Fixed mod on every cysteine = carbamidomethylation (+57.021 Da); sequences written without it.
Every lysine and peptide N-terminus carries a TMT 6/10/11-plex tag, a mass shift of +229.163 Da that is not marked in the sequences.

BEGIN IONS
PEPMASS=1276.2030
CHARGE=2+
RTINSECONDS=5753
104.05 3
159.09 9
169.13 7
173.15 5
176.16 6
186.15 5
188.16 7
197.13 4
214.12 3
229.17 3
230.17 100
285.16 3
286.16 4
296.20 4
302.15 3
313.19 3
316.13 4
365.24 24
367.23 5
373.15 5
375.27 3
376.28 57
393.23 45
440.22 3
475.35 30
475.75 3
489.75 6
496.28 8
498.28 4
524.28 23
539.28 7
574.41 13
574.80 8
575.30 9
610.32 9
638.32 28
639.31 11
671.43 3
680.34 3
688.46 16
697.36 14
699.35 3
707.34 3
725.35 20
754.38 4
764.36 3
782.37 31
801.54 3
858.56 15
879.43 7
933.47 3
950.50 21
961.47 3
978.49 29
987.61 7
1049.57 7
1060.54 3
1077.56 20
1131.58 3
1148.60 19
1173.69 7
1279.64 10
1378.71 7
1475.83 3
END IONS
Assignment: YMNSGPVVAMVWEGLNVVK
Chance of being right: 0.99
Modified residues: only the fixed ones; Chemical formula: C111[13C]8H189N25[15N]2O30S2; Calculated mass: 2550.3744 Da; Explained intensity: 88%; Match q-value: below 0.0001; Measured neutral mass: 2550.391 Da; Stretches of unproven order: none
Annotated peaks:
104.05  imm M
159.09  imm W
169.13  internal-PV-CO
197.13  internal-PV
214.12  internal-NV
230.17  whole tag
285.16  internal-GLN
286.16  internal-VW
296.20  internal-PVV
302.15  internal-VAM
313.19  internal-NVV
316.13  internal-WE
365.24  a1
367.23  internal-PVVA
373.15  internal-WEG
376.28  y1
393.23  b1
475.35  y2
496.28  a2
498.28  internal-PVVAM
524.28  b2
574.41  y3
610.32  a3
638.32  b3
671.43  y4-NH3
688.46  y4
697.36  a4
707.34  b4-H2O
725.35  b4
754.38  a5
764.36  b5-H2O
782.37  b5
801.54  y5
858.56  y6
879.43  b6
950.50  a7
961.47  b7-NH3
978.49  b7
987.61  y7
1049.57  a8
1060.54  b8-NH3
1077.56  b8
1131.58  b9-NH3
1148.60  b9
1173.69  y8
1279.64  b10
1378.71  b11

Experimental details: Species: Mus musculus. Conditions of this sample: material: skeletal muscle. Protease for the digest: trypsin. Spectra from Q Exactive HF.